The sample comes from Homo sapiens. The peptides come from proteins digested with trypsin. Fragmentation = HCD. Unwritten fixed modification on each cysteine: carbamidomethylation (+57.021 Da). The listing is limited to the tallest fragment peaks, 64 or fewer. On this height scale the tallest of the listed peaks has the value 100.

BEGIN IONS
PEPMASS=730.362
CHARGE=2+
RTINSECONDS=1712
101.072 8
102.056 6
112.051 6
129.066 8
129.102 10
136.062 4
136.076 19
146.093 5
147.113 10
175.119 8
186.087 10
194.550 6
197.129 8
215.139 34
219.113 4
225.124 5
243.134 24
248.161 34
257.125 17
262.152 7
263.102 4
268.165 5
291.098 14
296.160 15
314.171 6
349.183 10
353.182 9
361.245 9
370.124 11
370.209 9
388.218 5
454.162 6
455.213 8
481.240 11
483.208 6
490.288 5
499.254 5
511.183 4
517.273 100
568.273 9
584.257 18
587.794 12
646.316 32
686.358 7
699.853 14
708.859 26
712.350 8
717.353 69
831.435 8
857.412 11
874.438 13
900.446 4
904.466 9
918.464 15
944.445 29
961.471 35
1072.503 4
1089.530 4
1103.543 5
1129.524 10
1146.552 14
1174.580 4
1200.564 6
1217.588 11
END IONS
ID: ELAGQSR(cit)AEPASSR (99%)
Mods: citrullination on R7 | Chemical formula: C58H98N20O24 | Calculated monoisotopic mass: 1458.7063 Da | Intensity explained: 63% | Bonds covered: 11 of 13 | Source protein: Ladinin-1 (LAD1, O00515) | Organism: Homo sapiens | Observed mass: 1458.709 Da | Stretches of unproven order: E1-L2, P10-A11
What each peak is:
  175.119 y1
  262.152 y2
  349.183 y3
  517.273 y5
  646.316 y6
  717.353 y7
  874.438 y8
  961.471 y9
  481.240 y9 2+
  1089.530 y10
  1146.552 y11
  1217.588 y12
  243.134 b2
  314.171 b3
  499.254 b5
  857.412 y8-NH3
  944.445 y9-NH3
  1072.503 y10-NH3
  1129.524 y11-NH3
  1200.564 y12-NH3
  225.124 b2-H2O
  296.160 b3-H2O
  353.182 b4-H2O
  568.273 b6-H2O
  102.056 a1
  215.139 a2
  129.066 int(AG)
  186.087 int(GQ)
  257.125 int(AGQ)
  370.209 int(LAGQ)
  101.072 Q immonium